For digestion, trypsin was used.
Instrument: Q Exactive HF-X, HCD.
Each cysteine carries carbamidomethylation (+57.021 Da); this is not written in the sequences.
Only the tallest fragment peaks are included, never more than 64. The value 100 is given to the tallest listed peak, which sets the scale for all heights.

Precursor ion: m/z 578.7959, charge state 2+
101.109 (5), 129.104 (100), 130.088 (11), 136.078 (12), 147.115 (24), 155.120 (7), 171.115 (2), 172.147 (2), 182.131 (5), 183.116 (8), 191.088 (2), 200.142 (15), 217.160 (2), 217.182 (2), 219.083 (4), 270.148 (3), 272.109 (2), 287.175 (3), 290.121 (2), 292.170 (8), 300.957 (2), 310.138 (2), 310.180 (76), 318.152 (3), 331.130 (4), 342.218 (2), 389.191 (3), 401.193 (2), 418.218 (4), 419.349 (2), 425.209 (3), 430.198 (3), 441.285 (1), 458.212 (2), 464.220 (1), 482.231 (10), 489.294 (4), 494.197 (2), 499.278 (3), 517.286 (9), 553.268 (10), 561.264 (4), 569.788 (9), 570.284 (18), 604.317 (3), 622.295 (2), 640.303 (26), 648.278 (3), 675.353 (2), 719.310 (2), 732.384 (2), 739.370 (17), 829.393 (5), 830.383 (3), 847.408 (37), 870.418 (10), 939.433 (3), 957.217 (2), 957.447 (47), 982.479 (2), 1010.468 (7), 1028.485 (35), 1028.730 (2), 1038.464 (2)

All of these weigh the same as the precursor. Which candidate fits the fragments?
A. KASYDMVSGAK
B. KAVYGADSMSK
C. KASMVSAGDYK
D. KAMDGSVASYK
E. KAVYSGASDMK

Best fit: C

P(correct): 0.99
Fragment matches:
101.11  a1
129.10  y1-H2O
130.09  y1-NH3
136.08  Imm-Y
147.12  y1
172.15  a2
182.13  b2-H2O
183.12  b2-NH3
191.09  internal SM-CO
200.14  b2
219.08  internal SM
270.15  b3-NH3
272.11  internal ASM-H2O
287.18  b3
290.12  internal ASM
292.17  y2-H2O
310.18  y2
318.15  internal SMV
331.13  internal SAGD
389.19  internal ASMV
401.19  b4-NH3
418.22  b4
425.21  y3
464.22  y4-H2O
482.23  y4
489.29  a5
499.28  b5-H2O
517.29  b5
553.27  y5
569.79  p-H2O++
570.28  p-NH3++
604.32  b6
622.30  y6-H2O
640.30  y6
675.35  b7
732.38  b8
739.37  y7
829.39  b9-H2O
830.38  b9-NH3
847.41  b9
870.42  y8
939.43  y9-H2O
957.45  y9
982.48  a10
1010.47  b10
1028.49  y10